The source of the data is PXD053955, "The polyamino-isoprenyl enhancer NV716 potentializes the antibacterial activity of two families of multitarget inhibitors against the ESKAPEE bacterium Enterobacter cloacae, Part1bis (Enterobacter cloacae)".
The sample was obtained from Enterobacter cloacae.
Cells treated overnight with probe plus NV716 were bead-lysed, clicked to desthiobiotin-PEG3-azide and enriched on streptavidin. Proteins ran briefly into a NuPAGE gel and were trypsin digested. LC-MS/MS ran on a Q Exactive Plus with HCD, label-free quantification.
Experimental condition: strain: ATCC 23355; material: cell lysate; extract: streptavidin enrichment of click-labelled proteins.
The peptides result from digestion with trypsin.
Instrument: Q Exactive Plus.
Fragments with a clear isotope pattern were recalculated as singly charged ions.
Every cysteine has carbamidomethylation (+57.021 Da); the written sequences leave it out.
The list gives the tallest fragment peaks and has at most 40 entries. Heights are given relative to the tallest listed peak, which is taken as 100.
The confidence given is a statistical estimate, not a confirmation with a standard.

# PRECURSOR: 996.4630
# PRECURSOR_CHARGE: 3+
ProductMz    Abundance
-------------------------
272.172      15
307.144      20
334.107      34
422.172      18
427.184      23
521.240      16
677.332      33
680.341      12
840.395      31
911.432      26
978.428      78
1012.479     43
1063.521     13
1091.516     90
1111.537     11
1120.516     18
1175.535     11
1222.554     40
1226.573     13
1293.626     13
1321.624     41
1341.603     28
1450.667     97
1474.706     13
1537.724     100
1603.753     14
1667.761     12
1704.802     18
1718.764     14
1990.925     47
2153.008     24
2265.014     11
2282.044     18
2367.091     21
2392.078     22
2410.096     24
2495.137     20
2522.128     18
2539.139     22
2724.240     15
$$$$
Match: RFDETGSGQIMVEPVDDVTAYGVVDCK 0.99
Molecular formula: C127H199N33O46S2 | Calculated monoisotopic mass: 2986.3688 Da | Share of listed intensity explained: 65% | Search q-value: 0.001 | Source protein: UTP--glucose-1-phosphate uridylyltransferase (galU, A0A7H8UG95) | Position in protein: 158-184
Peaks accounted for:
y2 +CK	307.14
y3 +D	422.17
y4 +V	521.24
y6 +GV	677.33
y7 +Y	840.40
y8 +A	911.43
y9 +T	1012.48
y11 +DV	1226.57
y12 +D	1341.60
y14 +PV	1537.72
b9	978.43
b10 +I	1091.52
b11 +M	1222.55
b12 +V	1321.62
b13 +E	1450.67
b22-H2O 2+	1175.54
a10	1063.52
a12	1293.63
int PVDD	427.18